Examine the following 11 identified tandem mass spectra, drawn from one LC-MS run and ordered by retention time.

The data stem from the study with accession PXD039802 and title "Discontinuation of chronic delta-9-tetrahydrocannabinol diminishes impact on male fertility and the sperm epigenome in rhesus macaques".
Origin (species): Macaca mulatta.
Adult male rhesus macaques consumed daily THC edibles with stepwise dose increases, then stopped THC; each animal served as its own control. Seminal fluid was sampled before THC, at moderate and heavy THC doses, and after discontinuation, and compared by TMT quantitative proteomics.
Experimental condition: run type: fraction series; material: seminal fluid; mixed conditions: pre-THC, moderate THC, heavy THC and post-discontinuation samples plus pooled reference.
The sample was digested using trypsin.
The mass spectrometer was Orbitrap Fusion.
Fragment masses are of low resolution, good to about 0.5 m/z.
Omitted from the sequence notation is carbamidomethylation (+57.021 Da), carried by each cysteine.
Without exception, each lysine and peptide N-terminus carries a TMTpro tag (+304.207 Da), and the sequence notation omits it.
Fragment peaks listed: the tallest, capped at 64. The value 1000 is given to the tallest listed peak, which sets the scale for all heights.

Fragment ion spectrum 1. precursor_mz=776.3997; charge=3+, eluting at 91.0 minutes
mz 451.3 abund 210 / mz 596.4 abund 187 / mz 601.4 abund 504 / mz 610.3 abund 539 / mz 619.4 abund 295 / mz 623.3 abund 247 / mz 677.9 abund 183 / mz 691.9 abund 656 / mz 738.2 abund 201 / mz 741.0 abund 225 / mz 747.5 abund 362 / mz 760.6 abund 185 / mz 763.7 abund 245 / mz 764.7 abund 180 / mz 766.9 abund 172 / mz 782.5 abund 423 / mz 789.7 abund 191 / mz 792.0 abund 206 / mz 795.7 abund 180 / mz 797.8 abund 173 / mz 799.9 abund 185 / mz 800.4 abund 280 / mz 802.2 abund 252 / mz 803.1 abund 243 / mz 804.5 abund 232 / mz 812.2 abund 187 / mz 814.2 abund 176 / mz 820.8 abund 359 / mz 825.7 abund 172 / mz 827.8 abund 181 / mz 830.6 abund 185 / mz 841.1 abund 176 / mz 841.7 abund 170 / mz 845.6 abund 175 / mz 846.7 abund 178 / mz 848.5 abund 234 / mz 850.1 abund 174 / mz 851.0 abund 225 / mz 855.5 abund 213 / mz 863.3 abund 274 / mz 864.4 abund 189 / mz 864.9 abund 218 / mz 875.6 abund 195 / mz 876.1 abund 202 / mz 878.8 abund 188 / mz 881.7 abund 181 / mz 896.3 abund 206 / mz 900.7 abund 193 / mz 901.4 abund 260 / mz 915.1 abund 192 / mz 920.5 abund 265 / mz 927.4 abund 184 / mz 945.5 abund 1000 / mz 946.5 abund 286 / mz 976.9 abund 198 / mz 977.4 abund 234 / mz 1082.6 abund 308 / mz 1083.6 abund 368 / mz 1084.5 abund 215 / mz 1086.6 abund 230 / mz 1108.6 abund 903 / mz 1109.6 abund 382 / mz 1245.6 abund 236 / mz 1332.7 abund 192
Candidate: AVGSGATFSHYYYMILSR
Reliability: firm
Close rivals: none
Modifications: only the fixed ones
Calculated mass: 2326.1741 Da
Precursor error: +1.4 ppm
Residues whose order the peaks leave open: A1-A6, Y13-M14, I15-R18
Peak labels: b10++ at 610.3; y5 or b4 at 619.4; y9++ at 623.3; b11++ at 691.9; b6 at 747.5; y6 at 782.5; b7 at 848.5; b14++ at 920.5; y7 at 945.5; y7 13C at 946.5; b15++ or y17++ at 976.9; b9 at 1082.6; y8 at 1108.6; y8 13C at 1109.6; y9 at 1245.6; y10 at 1332.7

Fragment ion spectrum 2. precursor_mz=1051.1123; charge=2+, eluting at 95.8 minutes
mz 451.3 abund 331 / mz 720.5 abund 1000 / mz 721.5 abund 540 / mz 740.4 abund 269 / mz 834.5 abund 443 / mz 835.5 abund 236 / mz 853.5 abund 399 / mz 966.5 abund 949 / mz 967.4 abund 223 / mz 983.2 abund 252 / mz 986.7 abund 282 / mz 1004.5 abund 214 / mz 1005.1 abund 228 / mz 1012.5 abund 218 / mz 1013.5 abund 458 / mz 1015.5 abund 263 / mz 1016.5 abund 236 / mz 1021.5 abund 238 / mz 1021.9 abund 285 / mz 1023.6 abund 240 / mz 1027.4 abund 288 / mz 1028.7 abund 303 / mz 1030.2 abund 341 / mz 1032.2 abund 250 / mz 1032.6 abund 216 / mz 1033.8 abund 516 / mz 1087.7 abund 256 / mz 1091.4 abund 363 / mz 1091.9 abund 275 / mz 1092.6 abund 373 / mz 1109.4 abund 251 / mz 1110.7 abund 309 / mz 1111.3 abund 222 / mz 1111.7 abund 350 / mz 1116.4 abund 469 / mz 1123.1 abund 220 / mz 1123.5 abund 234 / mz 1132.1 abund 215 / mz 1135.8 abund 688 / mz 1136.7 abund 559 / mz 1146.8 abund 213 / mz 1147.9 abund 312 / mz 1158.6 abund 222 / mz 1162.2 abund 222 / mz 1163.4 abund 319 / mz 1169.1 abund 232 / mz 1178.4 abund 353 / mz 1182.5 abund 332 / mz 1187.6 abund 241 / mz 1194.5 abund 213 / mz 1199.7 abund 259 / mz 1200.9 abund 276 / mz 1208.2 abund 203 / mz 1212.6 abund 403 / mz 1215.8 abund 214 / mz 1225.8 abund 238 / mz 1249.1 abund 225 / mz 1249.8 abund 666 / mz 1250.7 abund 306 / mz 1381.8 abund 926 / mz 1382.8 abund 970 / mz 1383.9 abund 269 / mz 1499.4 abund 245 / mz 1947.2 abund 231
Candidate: SFSNIISTLNPTAK
Reliability: good
Close rivals: none
Modifications: only the fixed ones
Calculated mass: 2100.2076 Da
Precursor error: +1.2 ppm
Species: Macaca mulatta
Residues whose order the peaks leave open: S1-N4, S7-L9, P11-A13
Peak labels: y1 at 451.3; y4 at 720.5; y4 13C at 721.5; b4 at 740.4; y5 at 834.5; b5 at 853.5; b6 at 966.5; b6 13C at 967.4; y8 at 1135.8; y8 13C at 1136.7; b9-H2O at 1249.8; b9-H2O 13C at 1250.7; b10 at 1381.8; b10 13C at 1382.8

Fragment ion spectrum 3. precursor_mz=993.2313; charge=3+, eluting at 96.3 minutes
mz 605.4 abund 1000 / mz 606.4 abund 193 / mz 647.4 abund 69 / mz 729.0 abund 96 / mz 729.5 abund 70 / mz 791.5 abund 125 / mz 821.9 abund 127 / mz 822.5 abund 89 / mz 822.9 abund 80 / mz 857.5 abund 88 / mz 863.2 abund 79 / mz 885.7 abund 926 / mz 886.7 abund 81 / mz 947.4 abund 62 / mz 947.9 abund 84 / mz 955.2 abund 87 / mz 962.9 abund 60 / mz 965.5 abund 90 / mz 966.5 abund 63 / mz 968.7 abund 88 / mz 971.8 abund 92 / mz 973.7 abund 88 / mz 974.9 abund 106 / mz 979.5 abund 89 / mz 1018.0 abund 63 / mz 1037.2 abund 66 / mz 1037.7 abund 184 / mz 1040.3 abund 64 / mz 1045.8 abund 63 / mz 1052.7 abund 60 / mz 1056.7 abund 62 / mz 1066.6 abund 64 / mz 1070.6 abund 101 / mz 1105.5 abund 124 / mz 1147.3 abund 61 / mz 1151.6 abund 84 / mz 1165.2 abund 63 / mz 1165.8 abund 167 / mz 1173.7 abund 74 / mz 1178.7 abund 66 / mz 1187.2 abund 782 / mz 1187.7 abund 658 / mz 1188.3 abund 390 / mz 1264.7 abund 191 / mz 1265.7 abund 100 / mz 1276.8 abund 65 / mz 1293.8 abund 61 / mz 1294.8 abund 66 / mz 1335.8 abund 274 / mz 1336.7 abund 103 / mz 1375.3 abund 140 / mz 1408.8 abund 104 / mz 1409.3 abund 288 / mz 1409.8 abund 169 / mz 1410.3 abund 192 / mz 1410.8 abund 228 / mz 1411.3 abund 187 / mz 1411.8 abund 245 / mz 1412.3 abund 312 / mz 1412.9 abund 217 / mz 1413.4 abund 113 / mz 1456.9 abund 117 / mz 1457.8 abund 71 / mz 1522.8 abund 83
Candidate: ASQSISSWLAWYQQKPGK
Reliability: firm
Close rivals: none
Modifications: only the fixed ones
Calculated mass: 2976.6643 Da
Precursor error: +2.6 ppm
Residues whose order the peaks leave open: A1-I5, P16-K18
Peak labels: y3 at 605.4; y3 13C at 606.4; y6++ at 647.4; y7++ at 729.0; b5 at 791.5; y9++ at 857.5; b7 at 965.5; b7 13C at 966.5; y4 at 1037.7; b8 at 1151.6; y5 at 1165.8; b15++ at 1187.2; b9 at 1264.7; b9 13C at 1265.7; y6-NH3 at 1276.8; y6 at 1293.8; b10 at 1335.8; b10 13C at 1336.7; y7 at 1456.9; y7 13C at 1457.8

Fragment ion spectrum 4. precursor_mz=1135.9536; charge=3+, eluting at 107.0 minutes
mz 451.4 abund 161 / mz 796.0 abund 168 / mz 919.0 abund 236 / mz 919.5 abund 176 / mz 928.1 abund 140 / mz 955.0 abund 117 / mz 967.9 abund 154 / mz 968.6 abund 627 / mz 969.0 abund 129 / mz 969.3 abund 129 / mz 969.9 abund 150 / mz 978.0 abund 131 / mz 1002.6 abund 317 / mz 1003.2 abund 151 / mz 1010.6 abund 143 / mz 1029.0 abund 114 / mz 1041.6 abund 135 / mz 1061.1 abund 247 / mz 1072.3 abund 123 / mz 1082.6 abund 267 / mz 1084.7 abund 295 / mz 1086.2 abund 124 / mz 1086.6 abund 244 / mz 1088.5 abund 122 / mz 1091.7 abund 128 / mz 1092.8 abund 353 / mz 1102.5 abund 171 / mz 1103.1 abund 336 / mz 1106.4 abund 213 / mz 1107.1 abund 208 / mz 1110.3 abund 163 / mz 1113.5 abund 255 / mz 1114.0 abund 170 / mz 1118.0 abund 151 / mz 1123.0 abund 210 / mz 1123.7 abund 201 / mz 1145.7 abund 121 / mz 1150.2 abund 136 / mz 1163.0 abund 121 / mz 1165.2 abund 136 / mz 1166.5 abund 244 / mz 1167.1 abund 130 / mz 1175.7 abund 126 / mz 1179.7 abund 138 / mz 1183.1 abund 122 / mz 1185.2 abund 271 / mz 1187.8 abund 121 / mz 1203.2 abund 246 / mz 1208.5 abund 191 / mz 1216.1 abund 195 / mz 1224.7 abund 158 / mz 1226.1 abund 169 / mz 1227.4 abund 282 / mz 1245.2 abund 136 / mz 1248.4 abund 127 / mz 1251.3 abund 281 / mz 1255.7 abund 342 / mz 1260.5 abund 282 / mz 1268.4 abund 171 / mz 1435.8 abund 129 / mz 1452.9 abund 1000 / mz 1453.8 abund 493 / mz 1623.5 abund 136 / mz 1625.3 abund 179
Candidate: KAFCSFQIYTVPWQGTMTLSK
Reliability: good
Close rivals: none
Modifications: only the fixed ones
Calculated mass: 3404.8447 Da
Precursor error: -1.7 ppm
Residues whose order the peaks leave open: K1-F3, C4-S5, Q7-I8, Y9-T10, P12-Q14, G15-S20
Peak labels: y1 at 451.4; b8++ at 796.0; b10++ at 928.1; b11-H2O++ at 968.6; b11++ at 978.0; y15++ at 1029.0; y7 at 1041.6; y16++ at 1102.5; b13-H2O++ at 1110.3; b14++ at 1183.1; y18++ at 1226.1; y10 at 1452.9; y10 13C at 1453.8

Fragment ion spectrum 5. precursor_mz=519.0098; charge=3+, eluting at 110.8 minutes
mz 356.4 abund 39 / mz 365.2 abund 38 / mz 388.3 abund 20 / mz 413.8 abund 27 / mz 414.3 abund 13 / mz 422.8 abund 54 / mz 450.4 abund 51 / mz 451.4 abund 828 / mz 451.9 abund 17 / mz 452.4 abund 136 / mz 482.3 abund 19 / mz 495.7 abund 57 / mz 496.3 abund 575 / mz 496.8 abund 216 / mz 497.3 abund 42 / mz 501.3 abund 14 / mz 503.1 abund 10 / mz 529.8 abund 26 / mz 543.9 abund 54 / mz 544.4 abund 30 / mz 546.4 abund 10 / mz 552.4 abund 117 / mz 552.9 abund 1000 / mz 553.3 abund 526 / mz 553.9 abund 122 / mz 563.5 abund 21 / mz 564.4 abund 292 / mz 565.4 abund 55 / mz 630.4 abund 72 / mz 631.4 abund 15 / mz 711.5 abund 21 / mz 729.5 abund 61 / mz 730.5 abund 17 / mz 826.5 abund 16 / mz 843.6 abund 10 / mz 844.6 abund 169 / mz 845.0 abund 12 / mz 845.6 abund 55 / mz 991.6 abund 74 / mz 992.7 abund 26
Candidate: VLLVDFLK
Reliability: firm
Close rivals: none
Modifications: only the fixed ones
Calculated mass: 1554.0042 Da
Precursor error: +2.2 ppm
Residues whose order the peaks leave open: V1-L3
Peak labels: b4++ at 365.2; b5++ at 422.8; y1 at 451.4; b6++ at 496.3; b7-H2O++ at 543.9; b7++ at 552.9; y2 at 564.4; y2 13C at 565.4; b3 at 630.4; b3 13C at 631.4; y3 at 711.5; b4 at 729.5; b4 13C at 730.5; b5 at 844.6; b6 at 991.6; b6 13C at 992.7

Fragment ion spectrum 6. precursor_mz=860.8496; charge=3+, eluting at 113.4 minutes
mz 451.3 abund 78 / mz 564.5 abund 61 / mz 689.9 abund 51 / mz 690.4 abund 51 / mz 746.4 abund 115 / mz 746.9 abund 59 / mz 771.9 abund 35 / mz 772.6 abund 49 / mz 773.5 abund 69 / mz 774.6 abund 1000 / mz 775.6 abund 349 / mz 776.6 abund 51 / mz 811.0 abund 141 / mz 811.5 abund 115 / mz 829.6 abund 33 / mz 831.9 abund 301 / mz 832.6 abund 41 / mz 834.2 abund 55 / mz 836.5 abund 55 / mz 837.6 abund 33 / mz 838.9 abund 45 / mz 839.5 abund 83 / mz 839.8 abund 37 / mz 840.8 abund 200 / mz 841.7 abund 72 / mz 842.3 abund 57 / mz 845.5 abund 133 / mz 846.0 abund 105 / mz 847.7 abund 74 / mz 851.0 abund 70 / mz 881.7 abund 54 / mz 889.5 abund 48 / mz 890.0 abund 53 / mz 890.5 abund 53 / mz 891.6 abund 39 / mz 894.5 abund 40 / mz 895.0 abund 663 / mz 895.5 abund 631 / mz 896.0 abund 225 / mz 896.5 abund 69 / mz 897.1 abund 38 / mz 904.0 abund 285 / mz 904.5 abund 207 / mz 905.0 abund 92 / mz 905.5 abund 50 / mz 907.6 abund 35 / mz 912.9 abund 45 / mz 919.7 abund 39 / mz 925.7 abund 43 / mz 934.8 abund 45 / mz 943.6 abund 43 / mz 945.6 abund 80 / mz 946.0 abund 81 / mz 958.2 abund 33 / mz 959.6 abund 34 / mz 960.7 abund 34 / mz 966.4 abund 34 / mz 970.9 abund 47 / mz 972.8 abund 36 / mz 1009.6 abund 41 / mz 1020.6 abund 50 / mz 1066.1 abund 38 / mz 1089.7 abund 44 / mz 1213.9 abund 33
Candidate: KMFESFIESVPLLK
Reliability: good
Close rivals: none
Modifications: only the fixed ones
Calculated mass: 2579.5219 Da
Precursor error: +2.0 ppm
Residues whose order the peaks leave open: K1-I7, S9-V10, P11-L12
Peak labels: y1 at 451.3; y2 at 564.5; b7++ at 746.4; y4 at 774.6; y4 13C at 775.6; b8++ at 811.0; b9-H2O++ at 845.5; b10-H2O++ at 895.0; b10++ at 904.0; y6 at 960.7; y7 at 1089.7

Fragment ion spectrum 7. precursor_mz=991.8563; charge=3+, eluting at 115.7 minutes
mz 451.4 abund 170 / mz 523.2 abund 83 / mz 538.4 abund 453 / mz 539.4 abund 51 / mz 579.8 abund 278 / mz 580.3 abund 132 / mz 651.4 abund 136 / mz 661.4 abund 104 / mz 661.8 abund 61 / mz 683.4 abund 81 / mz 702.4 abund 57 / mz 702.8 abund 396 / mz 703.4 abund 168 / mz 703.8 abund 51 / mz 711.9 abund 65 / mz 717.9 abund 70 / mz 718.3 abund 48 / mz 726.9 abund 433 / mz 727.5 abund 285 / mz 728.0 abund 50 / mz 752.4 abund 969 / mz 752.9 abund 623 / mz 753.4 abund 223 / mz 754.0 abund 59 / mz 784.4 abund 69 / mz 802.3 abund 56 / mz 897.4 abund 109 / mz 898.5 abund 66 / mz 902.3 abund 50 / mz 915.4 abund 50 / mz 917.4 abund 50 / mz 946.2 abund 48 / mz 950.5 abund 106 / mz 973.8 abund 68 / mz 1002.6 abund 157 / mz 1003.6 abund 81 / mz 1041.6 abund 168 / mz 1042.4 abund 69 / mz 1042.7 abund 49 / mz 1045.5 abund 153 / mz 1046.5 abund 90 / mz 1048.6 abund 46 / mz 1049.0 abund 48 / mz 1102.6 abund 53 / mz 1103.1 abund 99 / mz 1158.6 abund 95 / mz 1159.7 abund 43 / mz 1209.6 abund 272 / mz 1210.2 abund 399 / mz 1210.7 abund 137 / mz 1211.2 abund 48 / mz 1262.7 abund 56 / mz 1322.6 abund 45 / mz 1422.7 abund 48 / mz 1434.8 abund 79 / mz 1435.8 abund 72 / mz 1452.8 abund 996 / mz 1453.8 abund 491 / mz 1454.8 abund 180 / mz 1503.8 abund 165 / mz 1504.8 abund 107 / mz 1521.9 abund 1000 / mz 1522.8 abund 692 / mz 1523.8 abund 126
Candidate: AFCSFQIYTVPWQGTMTLSK
Reliability: firm
Close rivals: none
Modifications: only the fixed ones
Calculated mass: 2972.5426 Da
Precursor error: +1.5 ppm
Residues whose order the peaks leave open: A1-F2, S4-F5, P11-Q13, G14-T17
Peak labels: y1 at 451.4; b2 at 523.2; y2 at 538.4; y2 13C at 539.4; b7++ at 579.8; y3 at 651.4; b8++ at 661.4; b3 at 683.4; y10-H2O++ at 717.9; y10++ at 726.9; b5 at 917.4; y7 at 1041.6; b6 at 1045.5; b6 13C at 1046.5; b7 at 1158.6; b7 13C at 1159.7; b18-H2O++ at 1209.6; b9 at 1422.7; y10-H2O at 1434.8; y10 at 1452.8; y10 13C at 1453.8; b10-H2O at 1503.8; b10-H2O 13C at 1504.8; b10 at 1521.9; b10 13C at 1522.8

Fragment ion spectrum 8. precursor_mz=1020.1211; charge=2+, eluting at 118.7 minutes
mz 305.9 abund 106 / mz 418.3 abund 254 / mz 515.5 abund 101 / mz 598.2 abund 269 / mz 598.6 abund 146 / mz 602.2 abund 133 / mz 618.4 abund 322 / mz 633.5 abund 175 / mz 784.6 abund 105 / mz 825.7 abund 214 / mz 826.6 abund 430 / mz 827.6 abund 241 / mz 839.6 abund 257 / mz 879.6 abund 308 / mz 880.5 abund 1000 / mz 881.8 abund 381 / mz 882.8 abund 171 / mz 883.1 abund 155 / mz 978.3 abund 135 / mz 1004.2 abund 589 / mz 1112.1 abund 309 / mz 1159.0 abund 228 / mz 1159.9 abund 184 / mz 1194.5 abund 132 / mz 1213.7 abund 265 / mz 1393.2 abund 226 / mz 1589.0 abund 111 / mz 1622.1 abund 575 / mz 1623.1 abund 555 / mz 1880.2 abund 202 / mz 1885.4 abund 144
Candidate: LPVLVWFPGGAFK
Reliability: firm
Close rivals: none
Modifications: only the fixed ones
Calculated mass: 2038.2265 Da
Precursor error: +0.6 ppm
Species: Macaca mulatta
Residues whose order the peaks leave open: V3-V5, W6-F7, P8-A11
Peak labels: b1 at 418.3; b2 at 515.5; y2 at 598.2; b5 at 826.6; b5 13C at 827.6; y6 at 880.5; y8 at 1213.7; b12 at 1589.0; y12 at 1622.1; y12 13C at 1623.1

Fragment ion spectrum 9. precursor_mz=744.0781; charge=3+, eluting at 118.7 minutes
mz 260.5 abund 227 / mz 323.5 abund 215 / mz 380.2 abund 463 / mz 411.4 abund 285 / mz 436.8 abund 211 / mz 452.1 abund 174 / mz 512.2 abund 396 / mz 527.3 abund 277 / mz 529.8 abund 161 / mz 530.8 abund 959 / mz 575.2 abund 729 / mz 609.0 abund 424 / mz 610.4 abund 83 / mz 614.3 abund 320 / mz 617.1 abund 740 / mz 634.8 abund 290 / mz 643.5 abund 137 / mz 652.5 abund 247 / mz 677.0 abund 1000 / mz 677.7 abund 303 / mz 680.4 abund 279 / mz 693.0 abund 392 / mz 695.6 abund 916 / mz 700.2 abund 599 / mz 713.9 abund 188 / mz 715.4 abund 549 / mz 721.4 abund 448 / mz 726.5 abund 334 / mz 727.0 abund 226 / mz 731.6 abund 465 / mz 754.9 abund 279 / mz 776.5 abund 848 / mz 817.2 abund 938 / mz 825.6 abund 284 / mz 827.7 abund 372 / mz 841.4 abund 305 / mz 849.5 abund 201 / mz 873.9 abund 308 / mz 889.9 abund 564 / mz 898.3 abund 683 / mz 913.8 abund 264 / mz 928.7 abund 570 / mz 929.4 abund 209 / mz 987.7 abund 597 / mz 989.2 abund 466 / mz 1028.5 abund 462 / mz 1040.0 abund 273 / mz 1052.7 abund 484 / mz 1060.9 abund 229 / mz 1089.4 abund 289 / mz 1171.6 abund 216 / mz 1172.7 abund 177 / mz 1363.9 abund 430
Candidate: IIEVIDAIMTTAQSHQR
Reliability: firm
Close rivals: none
Modifications: only the fixed ones
Calculated mass: 2229.2112 Da
Precursor error: +0.6 ppm
Residues whose order the peaks leave open: I1-D6, A7-M9, A12-Q13, S14-Q16
Peak labels: y4 at 527.3; y6 at 726.5; y7 at 827.7; y8 at 928.7; b6 at 987.7; b16++ at 1028.5

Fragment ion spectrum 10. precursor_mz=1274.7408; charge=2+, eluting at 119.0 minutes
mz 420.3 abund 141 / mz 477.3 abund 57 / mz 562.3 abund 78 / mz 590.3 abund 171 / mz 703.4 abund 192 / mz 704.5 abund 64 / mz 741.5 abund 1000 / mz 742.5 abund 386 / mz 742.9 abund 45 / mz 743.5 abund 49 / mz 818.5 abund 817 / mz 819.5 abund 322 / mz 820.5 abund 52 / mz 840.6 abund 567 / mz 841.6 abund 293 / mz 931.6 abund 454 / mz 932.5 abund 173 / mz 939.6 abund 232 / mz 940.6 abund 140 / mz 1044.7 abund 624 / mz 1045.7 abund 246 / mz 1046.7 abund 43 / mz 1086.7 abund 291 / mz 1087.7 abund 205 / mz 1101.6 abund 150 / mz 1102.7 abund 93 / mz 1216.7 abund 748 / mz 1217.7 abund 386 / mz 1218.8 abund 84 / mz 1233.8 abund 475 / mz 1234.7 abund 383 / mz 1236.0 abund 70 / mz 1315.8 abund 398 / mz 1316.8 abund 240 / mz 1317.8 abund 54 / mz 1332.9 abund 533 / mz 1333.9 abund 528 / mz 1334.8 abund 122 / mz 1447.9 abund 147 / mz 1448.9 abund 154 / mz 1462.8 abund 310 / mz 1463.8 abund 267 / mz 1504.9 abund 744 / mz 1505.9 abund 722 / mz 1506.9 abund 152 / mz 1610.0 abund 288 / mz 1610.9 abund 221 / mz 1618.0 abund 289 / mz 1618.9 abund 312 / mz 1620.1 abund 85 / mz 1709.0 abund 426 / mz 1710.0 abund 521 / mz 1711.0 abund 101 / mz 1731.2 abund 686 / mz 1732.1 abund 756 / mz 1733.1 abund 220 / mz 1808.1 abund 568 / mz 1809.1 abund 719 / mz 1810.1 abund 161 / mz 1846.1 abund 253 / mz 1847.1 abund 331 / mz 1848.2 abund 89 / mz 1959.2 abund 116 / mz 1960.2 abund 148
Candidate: DGLLDLLGDVFFVVPALITAR
Reliability: firm
Close rivals: none
Modifications: only the fixed ones
Calculated mass: 2547.4637 Da
Precursor error: +1.3 ppm
Residues whose order the peaks leave open: P15-R21
Peak labels: b1 at 420.3; b2 at 477.3; a3 at 562.3; b3 at 590.3; b4 at 703.4; b4 13C at 704.5; y7 at 741.5; y7 13C at 742.5; b5 at 818.5; b5 13C at 819.5; y8 at 840.6; y8 13C at 841.6; b6 at 931.6; b6 13C at 932.5; y9 at 939.6; y9 13C at 940.6; b7 at 1044.7; b7 13C at 1045.7; y10 at 1086.7; y10 13C at 1087.7; b8 at 1101.6; b8 13C at 1102.7; b9 at 1216.7; b9 13C at 1217.7; y11 at 1233.8; y11 13C at 1234.7; b10 at 1315.8; b10 13C at 1316.8; y12 at 1332.9; y12 13C at 1333.9; y13 at 1447.9; y13 13C at 1448.9; b11 at 1462.8; b11 13C at 1463.8; y14 at 1504.9; y14 13C at 1505.9; b12 at 1610.0; b12 13C at 1610.9; y15 at 1618.0; y15 13C at 1618.9; b13 at 1709.0; b13 13C at 1710.0; y16 at 1731.2; y16 13C at 1732.1; b14 at 1808.1; b14 13C at 1809.1; y17 at 1846.1; y17 13C at 1847.1; y18 at 1959.2; y18 13C at 1960.2

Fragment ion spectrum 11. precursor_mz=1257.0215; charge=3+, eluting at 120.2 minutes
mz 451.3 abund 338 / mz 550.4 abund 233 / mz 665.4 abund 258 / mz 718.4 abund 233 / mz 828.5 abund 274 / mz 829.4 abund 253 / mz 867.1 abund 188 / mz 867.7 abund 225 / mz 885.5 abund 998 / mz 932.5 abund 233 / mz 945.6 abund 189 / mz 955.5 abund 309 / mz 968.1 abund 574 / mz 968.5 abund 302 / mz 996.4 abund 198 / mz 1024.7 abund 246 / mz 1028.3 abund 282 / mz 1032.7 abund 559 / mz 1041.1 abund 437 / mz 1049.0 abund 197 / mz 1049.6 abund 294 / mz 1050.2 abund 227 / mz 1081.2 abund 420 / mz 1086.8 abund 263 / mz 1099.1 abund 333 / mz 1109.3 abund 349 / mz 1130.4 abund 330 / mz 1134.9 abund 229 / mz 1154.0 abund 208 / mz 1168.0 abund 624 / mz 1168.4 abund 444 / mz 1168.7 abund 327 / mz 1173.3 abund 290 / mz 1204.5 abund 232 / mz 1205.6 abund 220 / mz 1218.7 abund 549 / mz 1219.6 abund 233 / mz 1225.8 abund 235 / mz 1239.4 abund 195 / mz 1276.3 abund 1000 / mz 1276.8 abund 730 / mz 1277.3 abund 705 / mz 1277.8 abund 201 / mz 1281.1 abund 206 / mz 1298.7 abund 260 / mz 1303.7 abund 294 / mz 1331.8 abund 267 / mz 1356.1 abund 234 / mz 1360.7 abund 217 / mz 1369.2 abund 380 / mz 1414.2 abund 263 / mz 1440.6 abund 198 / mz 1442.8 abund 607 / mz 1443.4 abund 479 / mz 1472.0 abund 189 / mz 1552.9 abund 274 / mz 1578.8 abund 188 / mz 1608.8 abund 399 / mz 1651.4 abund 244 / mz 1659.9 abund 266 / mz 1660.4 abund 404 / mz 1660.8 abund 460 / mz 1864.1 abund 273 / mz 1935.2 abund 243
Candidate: MVVGASGGTQITTATALAIIYNLWFGYDVK
Reliability: good
Close rivals: none
Modifications: only the fixed ones
Calculated mass: 3768.0458 Da
Precursor error: -0.8 ppm
Residues whose order the peaks leave open: M1-A14, T15-L17, Y21-N22
Peak labels: y1 at 451.3; y2 at 550.4; y3 at 665.4; y4 at 828.5; b16-H2O++ at 867.1; y5 at 885.5; b17++ at 932.5; b8-H2O at 945.6; b18++ at 968.1; b19++ at 1024.7; y6 at 1032.7; b20++ at 1081.2; y18-H2O++ at 1173.3; y7 at 1218.7; y7 13C at 1219.6; b23++ at 1276.3; y8 at 1331.8; b24-H2O++ or b24-NH3++ at 1360.7; b24++ at 1369.2; b25++ at 1442.8; b27++ at 1552.9; b14 at 1578.8; y10 at 1608.8; b29++ at 1659.9; b17 at 1864.1; b18 at 1935.2